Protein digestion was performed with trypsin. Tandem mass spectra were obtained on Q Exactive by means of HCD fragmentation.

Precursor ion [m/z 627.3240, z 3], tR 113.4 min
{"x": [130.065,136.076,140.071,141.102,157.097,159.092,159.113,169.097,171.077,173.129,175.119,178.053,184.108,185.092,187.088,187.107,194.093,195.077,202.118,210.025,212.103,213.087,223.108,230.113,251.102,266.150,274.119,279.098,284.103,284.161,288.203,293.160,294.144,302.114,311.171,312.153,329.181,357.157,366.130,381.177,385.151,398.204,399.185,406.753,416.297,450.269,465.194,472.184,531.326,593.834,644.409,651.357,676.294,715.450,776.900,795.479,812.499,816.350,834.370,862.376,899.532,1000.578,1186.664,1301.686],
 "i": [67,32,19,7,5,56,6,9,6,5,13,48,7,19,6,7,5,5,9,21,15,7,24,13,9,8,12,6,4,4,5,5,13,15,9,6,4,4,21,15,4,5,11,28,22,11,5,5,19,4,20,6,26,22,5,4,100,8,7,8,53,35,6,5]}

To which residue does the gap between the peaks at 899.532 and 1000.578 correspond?
A difference of 101.046 is observed; it matches threonine (T), residue mass 101.048.

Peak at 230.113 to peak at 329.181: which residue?
The interval measures 99.068 and matches valine (V), residue mass 99.068.

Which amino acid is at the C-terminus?
Arginine, symbol R.

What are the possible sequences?
QTVSYDWTSPALDKLR
Est. probability: 0.99

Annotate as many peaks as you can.
immonium Y 136.076
internal-PA-CO 141.102
internal-SP-CO 157.097
immonium W 159.092
internal-VS-CO 159.113
internal-PA 169.097
y1 175.119
internal-SP 185.092
internal-VS 187.107
a2 202.118
b2-H2O 212.103
b2-NH3 213.087
internal-SY-CO 223.108
b2 230.113
internal-SY 251.102
internal-DW-CO 274.119
internal-YD 279.098
y2 288.203
internal-DW 302.114
b3-H2O 311.171
b3-NH3 312.153
b3 329.181
internal-SYD 366.130
b4-H2O 398.204
b4-NH3 399.185
y7²⁺ 406.753
y3 416.297
y8²⁺ 450.269
y4 531.326
y10²⁺ 593.834
y5 644.409
b6-H2O 676.294
y6 715.450
y7-NH3 795.479
y7 812.499
b7-H2O 862.376
y8 899.532
y9 1000.578
y10 1186.664
y11 1301.686

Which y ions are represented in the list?
y1, y2, y3, y4, y5, y6, y7, y8, y9, y10 and y11.

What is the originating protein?
Uncharacterized protein (LtaPh_2209500, A0A640KGX4, Leishmania tarentolae), residues 655 to 670.